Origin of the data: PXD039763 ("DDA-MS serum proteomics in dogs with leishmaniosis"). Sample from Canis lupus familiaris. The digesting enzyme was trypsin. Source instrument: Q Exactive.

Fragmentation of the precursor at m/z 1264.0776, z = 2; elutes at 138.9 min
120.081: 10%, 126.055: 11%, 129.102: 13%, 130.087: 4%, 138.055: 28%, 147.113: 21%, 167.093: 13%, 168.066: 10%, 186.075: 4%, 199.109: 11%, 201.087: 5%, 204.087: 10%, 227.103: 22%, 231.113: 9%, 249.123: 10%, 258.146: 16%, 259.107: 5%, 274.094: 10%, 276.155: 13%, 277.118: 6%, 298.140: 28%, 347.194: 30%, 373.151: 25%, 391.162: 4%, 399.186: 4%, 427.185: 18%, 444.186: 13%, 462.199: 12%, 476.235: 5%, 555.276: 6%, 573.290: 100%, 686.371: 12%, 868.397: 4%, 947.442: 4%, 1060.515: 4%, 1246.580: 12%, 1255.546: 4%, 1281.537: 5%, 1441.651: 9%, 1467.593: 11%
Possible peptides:
#1 EFNAETFTFH(+57.02)ADLC(+57.02)TLPEAEK	55%
#2 EFNAE(+57.02)TFTFHADLC(+57.02)TLPEAEK	15%
Measured neutral mass: 2526.141 Da
Assigned peaks (first sequence): 120.081 = immonium F, 129.102 = y1-18, 130.087 = y1-17, 147.113 = y1, 199.109 = int(PE-28), 201.087 = int(AE), 227.103 = int(PE), 249.123 = a2, 258.146 = y2-18, 259.107 = b2-18, 276.155 = y2, 277.118 = b2, 298.140 = int(PEA), 347.194 = y3, 373.151 = b3-18, 391.162 = b3, 427.185 = int(PEAE), 444.186 = b4-18, 462.199 = b4, 476.235 = y4, 555.276 = y5-18, 573.290 = y5, 686.371 = y6, 947.442 = y8, 1246.580 = y11, 1255.546 = prec-17^2+, 1281.537 = b10